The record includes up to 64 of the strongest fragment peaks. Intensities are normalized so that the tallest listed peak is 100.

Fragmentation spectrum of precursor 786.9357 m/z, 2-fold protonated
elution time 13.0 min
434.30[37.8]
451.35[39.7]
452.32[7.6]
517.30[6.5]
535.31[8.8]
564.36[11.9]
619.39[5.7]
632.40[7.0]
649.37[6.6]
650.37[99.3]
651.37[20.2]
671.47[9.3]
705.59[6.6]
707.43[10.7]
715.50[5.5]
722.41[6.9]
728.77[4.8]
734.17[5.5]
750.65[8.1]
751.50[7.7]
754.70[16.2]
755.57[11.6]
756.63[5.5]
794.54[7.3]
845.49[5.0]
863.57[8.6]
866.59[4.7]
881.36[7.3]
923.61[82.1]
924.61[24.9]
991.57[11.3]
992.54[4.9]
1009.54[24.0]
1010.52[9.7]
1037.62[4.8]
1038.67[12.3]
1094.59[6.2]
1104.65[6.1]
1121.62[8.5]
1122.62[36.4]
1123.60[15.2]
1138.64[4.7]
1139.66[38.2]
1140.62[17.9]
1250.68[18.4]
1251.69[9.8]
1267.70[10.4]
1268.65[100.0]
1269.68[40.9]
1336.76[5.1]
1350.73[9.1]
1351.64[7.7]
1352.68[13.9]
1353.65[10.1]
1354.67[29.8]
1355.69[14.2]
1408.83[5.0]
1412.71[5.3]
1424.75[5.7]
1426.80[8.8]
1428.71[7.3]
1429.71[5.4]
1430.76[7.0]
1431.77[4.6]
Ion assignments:
m/z 451.35: y1
m/z 564.36: y2
m/z 866.59: y5
m/z 923.61: y6
m/z 1038.67: y7
m/z 1139.66: y8
m/z 434.30: b1
m/z 535.31: b2
m/z 650.37: b3
m/z 707.43: b4
m/z 794.54: b5
m/z 881.36: b6
m/z 1009.54: b7
m/z 1122.62: b8
m/z 1121.62: y8-H2O
m/z 517.30: b2-H2O
m/z 632.40: b3-H2O
m/z 991.57: b7-H2O
m/z 1104.65: b8-H2O
m/z 1094.59: a8
m/z 452.32: y1 M+1
m/z 651.37: b3 M+1
m/z 924.61: y6 M+1
m/z 1010.52: b7 M+1
m/z 1123.60: b8 M+1
m/z 1140.62: y8 M+1
Possible identities:
1. [iTRAQ8plex]-ETDGSSQIK[iTRAQ8plex] (near certain, 99%)
Calculated monoisotopic mass: 1571.8616 Da; Precursor mass error: -3.0 ppm; Cleavages seen: 8 of 8; Precursor neutral mass: 1571.857 Da; Residues the ladder does not order: none

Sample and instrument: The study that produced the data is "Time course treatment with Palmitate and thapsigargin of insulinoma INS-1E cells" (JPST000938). The sample was taken from Rattus rattus. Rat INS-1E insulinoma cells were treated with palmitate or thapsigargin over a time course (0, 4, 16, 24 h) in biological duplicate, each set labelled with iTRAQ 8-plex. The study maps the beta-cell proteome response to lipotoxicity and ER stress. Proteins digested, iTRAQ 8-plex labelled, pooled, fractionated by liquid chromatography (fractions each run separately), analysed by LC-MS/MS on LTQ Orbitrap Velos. Sample details: material: INS-1E insulinoma cells; strain: INS-1E. Digestion of the proteins employed trypsin. Measured on LTQ Orbitrap Velos (CID). Low-resolution MS/MS; allow 0.5 m/z on fragment masses.